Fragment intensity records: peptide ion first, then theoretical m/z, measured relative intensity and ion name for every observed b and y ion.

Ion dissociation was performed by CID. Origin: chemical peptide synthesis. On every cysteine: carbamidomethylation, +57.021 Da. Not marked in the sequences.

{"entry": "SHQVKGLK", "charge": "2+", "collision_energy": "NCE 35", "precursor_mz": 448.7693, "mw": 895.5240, "ms2": [[147.1128,4,"y_1"],[223.1603,3,"y_4²⁺"],[225.0982,18,"b_2"],[260.1969,1,"y_2"],[272.6945,17,"y_5²⁺"],[317.2183,2,"y_3"],[319.1745,4,"b_6²⁺"],[336.7238,13,"y_6²⁺"],[353.1568,67,"b_3"],[375.7165,11,"b_7²⁺"],[405.2532,5,"y_7²⁺"],[452.2252,1,"b_4"],[544.3817,100,"y_5"],[580.3202,3,"b_5"],[637.3416,1,"b_6"],[672.4403,5,"y_6"],[750.4257,6,"b_7"]]}

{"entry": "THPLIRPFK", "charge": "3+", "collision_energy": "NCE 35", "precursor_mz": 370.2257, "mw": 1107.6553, "ms2": [[120.0606,1,"b_2²⁺"],[147.1128,1,"y_1"],[196.1206,1,"y_3²⁺"],[239.1139,21,"b_2"],[274.1712,1,"y_4²⁺"],[281.6710,1,"b_5²⁺"],[294.1812,1,"y_2"],[330.7132,1,"y_5²⁺"],[359.7216,1,"b_6²⁺"],[387.2552,1,"y_6²⁺"],[391.2340,1,"y_3"],[408.2480,1,"b_7²⁺"],[435.7816,100,"y_7²⁺"],[449.2507,1,"b_4"],[481.7822,3,"b_8²⁺"],[504.3111,1,"y_8²⁺"],[547.3351,1,"y_4"],[562.3348,1,"b_5"],[660.4191,3,"y_5"],[718.4359,1,"b_6"],[773.5032,1,"y_6"],[870.5560,1,"y_7"]]}

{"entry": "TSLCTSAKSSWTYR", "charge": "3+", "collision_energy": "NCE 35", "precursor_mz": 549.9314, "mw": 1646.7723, "ms2": [[175.1190,1,"y_1"],[189.0870,6,"b_2"],[302.1711,1,"b_3"],[313.1583,1,"y_4²⁺"],[338.1823,2,"y_2"],[356.6743,1,"y_5²⁺"],[400.1903,1,"y_6²⁺"],[425.2104,2,"b_8²⁺"],[439.2299,5,"y_3"],[462.2017,3,"b_4"],[464.2378,3,"y_7²⁺"],[468.7264,2,"b_9²⁺"],[499.7563,3,"y_8²⁺"],[512.2424,2,"b_10²⁺"],[563.2494,1,"b_5"],[593.7962,11,"y_10²⁺"],[605.2820,1,"b_11²⁺"],[625.3093,7,"y_4"],[655.8059,1,"b_12²⁺"],[673.8115,54,"y_11²⁺"],[712.3413,3,"y_5"],[721.3185,4,"b_7"],[730.3536,100,"y_12²⁺"],[737.3376,2,"b_13²⁺"],[799.3734,4,"y_6"],[849.4135,1,"b_8"],[927.4683,1,"y_7"],[936.4455,1,"b_9"],[998.5054,1,"y_8"],[1023.4775,1,"b_10"],[1085.5375,1,"y_9"],[1186.5851,1,"y_10"],[1209.5569,1,"b_11"]]}

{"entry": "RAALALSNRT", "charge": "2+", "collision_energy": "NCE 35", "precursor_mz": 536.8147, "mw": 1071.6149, "ms2": [[228.1455,1,"b_2"],[242.1555,1,"b_5²⁺"],[276.1666,1,"y_2"],[299.1826,2,"b_3"],[331.1850,1,"y_6²⁺"],[342.2136,1,"b_7²⁺"],[390.2096,2,"y_3"],[399.2350,1,"b_8²⁺"],[412.2667,9,"b_4"],[423.2456,1,"y_8²⁺"],[477.2416,100,"y_4"],[477.2856,100,"b_9²⁺"],[483.3038,10,"b_5"],[590.3256,3,"y_5"],[596.3879,13,"b_6"],[661.3628,4,"y_6"],[683.4199,6,"b_7"],[774.4468,3,"y_7"],[797.4628,8,"b_8"],[845.4839,7,"y_8"],[916.5211,9,"y_9"],[953.5639,1,"b_9"]]}

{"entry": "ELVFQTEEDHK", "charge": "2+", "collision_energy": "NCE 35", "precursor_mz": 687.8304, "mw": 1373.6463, "ms2": [[243.1339,18,"b_2"],[284.1717,17,"y_2"],[329.1456,1,"y_5²⁺"],[342.2024,14,"b_3"],[399.1987,7,"y_3"],[443.6987,6,"y_7²⁺"],[489.2708,5,"b_4"],[517.2329,42,"y_8²⁺"],[528.2413,14,"y_4"],[566.7671,71,"y_9²⁺"],[614.7776,4,"b_10²⁺"],[617.3293,5,"b_5"],[623.3091,12,"y_10²⁺"],[657.2839,19,"y_5"],[718.3770,3,"b_6"],[758.3315,61,"y_6"],[847.4196,3,"b_7"],[886.3901,41,"y_7"],[976.4622,4,"b_8"],[1033.4585,100,"y_8"],[1091.4891,11,"b_9"],[1132.5270,18,"y_9"],[1228.5481,10,"b_10"],[1245.6110,1,"y_10"]]}

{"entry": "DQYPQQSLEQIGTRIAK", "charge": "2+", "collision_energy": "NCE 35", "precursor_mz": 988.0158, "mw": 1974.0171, "ms2": [[331.2340,1,"y_3"],[407.1561,3,"b_3"],[487.3351,4,"y_4"],[504.2089,2,"b_4"],[508.2984,4,"y_9²⁺"],[588.3828,7,"y_5"],[608.3564,3,"y_11²⁺"],[632.2675,6,"b_5"],[645.4042,31,"y_6"],[672.3857,9,"y_12²⁺"],[736.4150,5,"y_13²⁺"],[758.4883,17,"y_7"],[760.3260,11,"b_6"],[784.9414,100,"y_14²⁺"],[822.9025,8,"b_14²⁺"],[847.3581,5,"b_7"],[879.4445,5,"b_15²⁺"],[886.5469,13,"y_8"],[914.9630,16,"b_16²⁺"],[930.5023,56,"y_16²⁺"],[1015.5895,10,"y_9"],[1089.4847,8,"b_9"],[1128.6736,14,"y_10"],[1215.7056,26,"y_11"],[1217.5433,3,"b_10"],[1343.7642,9,"y_12"],[1387.6488,3,"b_12"],[1471.8228,4,"y_13"],[1488.6965,2,"b_13"],[1568.8755,13,"y_14"],[1731.9388,2,"y_15"],[1757.8817,1,"b_15"]]}